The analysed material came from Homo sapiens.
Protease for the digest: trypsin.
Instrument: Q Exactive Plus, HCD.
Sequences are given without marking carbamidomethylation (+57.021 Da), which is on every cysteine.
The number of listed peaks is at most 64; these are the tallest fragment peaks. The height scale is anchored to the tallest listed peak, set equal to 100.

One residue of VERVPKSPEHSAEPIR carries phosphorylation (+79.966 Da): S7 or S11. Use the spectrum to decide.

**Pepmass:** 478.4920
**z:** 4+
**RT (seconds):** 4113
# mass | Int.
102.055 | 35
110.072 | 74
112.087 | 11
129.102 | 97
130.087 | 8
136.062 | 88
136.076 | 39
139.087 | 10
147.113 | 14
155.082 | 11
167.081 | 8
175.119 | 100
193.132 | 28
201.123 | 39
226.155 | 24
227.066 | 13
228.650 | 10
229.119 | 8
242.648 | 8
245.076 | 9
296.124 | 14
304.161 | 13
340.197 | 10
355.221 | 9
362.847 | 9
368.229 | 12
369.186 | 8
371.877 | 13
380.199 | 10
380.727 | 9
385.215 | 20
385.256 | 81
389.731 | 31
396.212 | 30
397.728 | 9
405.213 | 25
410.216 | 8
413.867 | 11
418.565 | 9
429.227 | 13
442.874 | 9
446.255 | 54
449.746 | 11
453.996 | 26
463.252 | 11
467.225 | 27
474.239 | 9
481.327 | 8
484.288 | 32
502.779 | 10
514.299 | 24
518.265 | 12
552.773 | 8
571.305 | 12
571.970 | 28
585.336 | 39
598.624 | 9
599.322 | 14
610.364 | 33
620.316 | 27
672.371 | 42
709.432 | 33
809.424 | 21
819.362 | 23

Answer: S7 (VERVPKS(+79.97)PEHSAEPIR). Take y7^2+ at 405.213, y6 at 672.371 and y7 at 809.424: this evidence fits S7 and not S11.

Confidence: near certain, 99%
Assignments: y1 at 175.119, y3 at 385.256, H immonium at 110.072, y6 at 672.371, y5 at 585.336, a2 at 201.123, E immonium at 102.055, b6 at 709.432, b4 at 484.288, b7-98^2+ at 389.731, y7-18^2+ at 396.212, y3^2+ at 193.132, precursor-98^4+ at 453.996, y7^2+ at 405.213, y4 at 514.299, PK internal at 226.155, y7 at 809.424, b3 at 385.215, y9^2+ at 518.265, y3-17 at 368.229, b10-98^2+ at 571.305, R-17 immonium at 112.087, b10^3+ at 413.867, b9-98^2+ at 502.779, b6^2+ at 355.221, b11^3+ at 442.874, precursor-17^4+ at 474.239, RVPK internal at 481.327, y10-98^2+ at 552.773, b4^2+ at 242.648, b2 at 229.119